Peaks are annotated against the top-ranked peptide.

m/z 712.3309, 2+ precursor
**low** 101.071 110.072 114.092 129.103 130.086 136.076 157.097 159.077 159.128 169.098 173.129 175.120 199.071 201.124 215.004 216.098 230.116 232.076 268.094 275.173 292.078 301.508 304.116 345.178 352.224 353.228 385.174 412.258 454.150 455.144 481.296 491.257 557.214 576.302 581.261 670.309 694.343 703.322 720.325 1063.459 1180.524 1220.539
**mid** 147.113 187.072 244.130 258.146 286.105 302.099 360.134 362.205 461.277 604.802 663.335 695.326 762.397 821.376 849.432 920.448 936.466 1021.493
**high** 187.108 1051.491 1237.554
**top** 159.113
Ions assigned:
m/z 147.113: y1
m/z 275.173: y2
m/z 362.205: y3
m/z 461.277: y4
m/z 576.302: y5
m/z 663.335: y6
m/z 762.397: y7
m/z 849.432: y8
m/z 936.466: y9
m/z 1051.491: y10
m/z 1180.524: y11
m/z 1237.554: y12
m/z 187.108: b2
m/z 244.130: b3
m/z 129.103: y1-H2O
m/z 130.086: y1-NH3
m/z 258.146: y2-NH3
m/z 345.178: y3-NH3
m/z 1220.539: y12-NH3
m/z 169.098: b2-H2O
m/z 557.214: b6-H2O
m/z 159.113: a2
m/z 703.322: precursor-H2O^2
m/z 157.097: VG internal
m/z 159.077: GE-CO internal
m/z 187.072: GE internal
m/z 216.098: SQ internal
m/z 302.099: GED internal
m/z 101.071: imm(Q)
Possible identities:
#1 SVGEDSSVSDVSQK, probability 99%
Modified residues: none; Molecular formula: C56H94N16O27; Calculated monoisotopic mass: 1422.6474 Da; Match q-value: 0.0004; Neutral mass: 1422.647 Da

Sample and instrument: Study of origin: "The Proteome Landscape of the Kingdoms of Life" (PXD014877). Sample conditions: organism: Gallus gallus; fraction: high-pH fraction 7. The peptides come from proteins digested with trypsin. Fragment spectra were generated by HCD and measured on Q Exactive.